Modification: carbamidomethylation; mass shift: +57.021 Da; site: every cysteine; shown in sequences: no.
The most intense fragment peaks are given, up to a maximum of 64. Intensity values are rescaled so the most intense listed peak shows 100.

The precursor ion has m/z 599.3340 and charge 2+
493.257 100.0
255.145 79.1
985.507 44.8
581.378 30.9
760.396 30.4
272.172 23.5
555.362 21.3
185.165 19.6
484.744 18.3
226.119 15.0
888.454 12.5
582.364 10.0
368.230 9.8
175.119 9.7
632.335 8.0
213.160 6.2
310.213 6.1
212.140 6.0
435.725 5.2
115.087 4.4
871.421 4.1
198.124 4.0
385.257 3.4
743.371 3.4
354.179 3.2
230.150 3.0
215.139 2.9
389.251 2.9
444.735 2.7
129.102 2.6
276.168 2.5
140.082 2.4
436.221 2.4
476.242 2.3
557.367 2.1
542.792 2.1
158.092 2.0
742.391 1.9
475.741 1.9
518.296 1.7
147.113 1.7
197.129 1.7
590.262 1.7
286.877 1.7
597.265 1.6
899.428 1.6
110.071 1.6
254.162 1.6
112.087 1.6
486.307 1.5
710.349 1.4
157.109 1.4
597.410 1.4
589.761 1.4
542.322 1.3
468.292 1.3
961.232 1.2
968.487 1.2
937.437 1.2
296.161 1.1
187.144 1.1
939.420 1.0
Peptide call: LVPQQNELTR
Estimated confidence: firm
Precursor mass error: +1.8 ppm; Share of listed intensity explained: 59%; Bond coverage: 9 of 9; Protein match: Flagellar hook protein FlgE (VC_2197, Q9KQ10); Position in protein: 96-105; Organism: Vibrio cholerae; Precursor neutral mass: 1196.653 Da
Fragment ions:
- 493.257: y8²⁺
- 985.507: y8
- 760.396: y6
- 185.165: a2
- 484.744: y8-NH3²⁺
- 226.119: internal-PQ
- 888.454: y7
- 175.119: y1
- 632.335: y5
- 213.160: b2
- 310.213: b3
- 435.725: y7-H2O²⁺
- 871.421: y7-NH3
- 198.124: internal-PQ-CO
- 743.371: y6-NH3
- 354.179: internal-PQQ
- 215.139: internal-LT
- 389.251: y3
- 444.735: y7²⁺
- 276.168: y2
- 436.221: y7-NH3²⁺
- 542.792: y9²⁺
- 158.092: y1-NH3
- 742.391: y6-H2O
- 518.296: y4
- 197.129: internal-VP
- 597.265: internal-PQQNE
- 112.087: immonium R-NH3
- 710.349: internal-PQQNEL
- 157.109: y1-H2O
- 968.487: y8-NH3
- 187.144: internal-LT-CO

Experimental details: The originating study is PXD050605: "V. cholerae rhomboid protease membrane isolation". The sample was taken from Vibrio cholerae O1 biovar El Tor str. N16961. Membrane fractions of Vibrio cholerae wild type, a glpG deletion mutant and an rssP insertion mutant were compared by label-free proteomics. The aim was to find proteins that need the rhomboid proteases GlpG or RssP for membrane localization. Sample conditions: strain: N16961; material: membrane fraction; fraction: gel band 10. The digest was prepared with trypsin. The data come from Orbitrap Fusion Lumos.